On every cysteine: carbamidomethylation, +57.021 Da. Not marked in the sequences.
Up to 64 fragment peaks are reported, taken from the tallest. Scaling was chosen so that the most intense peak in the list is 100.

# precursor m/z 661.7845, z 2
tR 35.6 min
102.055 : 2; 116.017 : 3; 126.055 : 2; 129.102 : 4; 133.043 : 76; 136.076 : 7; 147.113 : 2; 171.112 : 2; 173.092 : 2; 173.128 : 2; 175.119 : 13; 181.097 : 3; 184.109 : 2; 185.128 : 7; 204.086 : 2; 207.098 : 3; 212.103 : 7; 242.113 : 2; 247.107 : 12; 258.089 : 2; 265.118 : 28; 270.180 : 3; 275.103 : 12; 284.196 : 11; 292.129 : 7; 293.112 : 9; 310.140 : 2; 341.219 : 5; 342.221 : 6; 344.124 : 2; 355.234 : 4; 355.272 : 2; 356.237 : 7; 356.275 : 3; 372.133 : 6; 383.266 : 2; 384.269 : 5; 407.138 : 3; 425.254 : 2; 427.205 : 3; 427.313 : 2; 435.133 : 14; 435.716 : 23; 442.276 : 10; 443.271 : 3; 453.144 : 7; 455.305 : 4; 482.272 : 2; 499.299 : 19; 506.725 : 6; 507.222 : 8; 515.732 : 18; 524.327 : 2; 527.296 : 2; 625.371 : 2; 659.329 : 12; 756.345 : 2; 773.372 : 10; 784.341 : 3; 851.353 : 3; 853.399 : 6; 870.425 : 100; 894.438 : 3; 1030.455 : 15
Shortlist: {"EYCPNCGPGIR": "very strong, 99%"}
Modified residues: only the fixed ones | Elemental formula: C54H83N17O18S2 | Calculated mass: 1321.5543 Da | Mass error: +0.1 ppm | Share of listed intensity explained: 75% | Cleavages seen: 7 of 10 | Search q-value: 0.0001 | Order taken from the database: E1-Y2, P8-I10
Fragment assignments: 102.06 = a1, 133.04 = immonium C(cam), 136.08 = immonium Y, 171.11 = internal-GI, 175.12 = y1, 184.11 = internal-PN-CO, 212.10 = internal-PN, 258.09 = internal-CP, 265.12 = a2, 275.10 = b2-H2O, 293.11 = b2, 372.13 = internal-CPN, 425.25 = y4-NH3, 427.21 = y8-NH3++, 435.13 = b3-H2O, 435.72 = y8++, 442.28 = y4, 453.14 = b3, 482.27 = y5-NH3, 499.30 = y5, 507.22 = y9-NH3++, 515.73 = y9++, 659.33 = y6, 756.35 = y7-NH3, 773.37 = y7, 853.40 = y8-NH3, 870.43 = y8, 1030.46 = y9

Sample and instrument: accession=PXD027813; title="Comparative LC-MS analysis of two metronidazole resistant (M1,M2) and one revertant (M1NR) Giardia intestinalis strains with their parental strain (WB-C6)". Sample from Giardia lamblia ATCC 50803. Sample details: material: trophozoite cells; medium: TYI-S-33; strain: WB-C6; genotype: parental, metronidazole sensitive. Protein cleavage by trypsin. The measurements used Q Exactive Plus as the mass spectrometer and HCD for fragmentation.